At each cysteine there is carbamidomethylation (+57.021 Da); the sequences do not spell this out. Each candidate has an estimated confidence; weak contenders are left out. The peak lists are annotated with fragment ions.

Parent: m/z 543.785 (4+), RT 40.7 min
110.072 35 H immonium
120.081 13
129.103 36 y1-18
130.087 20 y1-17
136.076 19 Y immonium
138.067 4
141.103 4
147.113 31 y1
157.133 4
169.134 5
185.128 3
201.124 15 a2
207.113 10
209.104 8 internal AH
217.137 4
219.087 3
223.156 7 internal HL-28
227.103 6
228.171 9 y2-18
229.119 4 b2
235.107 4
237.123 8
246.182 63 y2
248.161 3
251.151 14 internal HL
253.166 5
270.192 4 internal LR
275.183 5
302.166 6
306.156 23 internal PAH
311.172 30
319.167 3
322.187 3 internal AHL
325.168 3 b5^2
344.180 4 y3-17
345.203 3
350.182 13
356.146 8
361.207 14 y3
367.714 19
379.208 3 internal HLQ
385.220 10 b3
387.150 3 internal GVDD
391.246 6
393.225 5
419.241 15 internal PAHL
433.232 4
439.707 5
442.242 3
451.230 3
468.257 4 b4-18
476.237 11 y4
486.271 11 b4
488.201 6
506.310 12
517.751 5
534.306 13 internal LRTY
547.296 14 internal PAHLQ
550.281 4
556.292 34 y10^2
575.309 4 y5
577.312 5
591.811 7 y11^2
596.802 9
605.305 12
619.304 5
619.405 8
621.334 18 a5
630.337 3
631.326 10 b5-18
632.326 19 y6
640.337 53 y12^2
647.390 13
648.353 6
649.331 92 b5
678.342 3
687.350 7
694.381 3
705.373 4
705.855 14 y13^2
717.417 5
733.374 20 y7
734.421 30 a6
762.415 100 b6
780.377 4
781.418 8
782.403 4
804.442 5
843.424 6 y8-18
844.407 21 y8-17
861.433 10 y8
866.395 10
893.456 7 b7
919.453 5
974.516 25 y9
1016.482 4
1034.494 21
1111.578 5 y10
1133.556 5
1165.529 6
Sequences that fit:
1) DLRTYIMPAHLQTGVDDVK | confident
Matched intensity: 70%; Backbone bonds with an ion: 17 of 18; Source protein: Phenylethanolamine N-methyltransferase (PNMT, P11086); Location: 252-270; Species: Homo sapiens; Neutral mass: 2171.111 Da

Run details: Species: Homo sapiens. The enzyme used for digestion was trypsin. The method of fragmentation was HCD.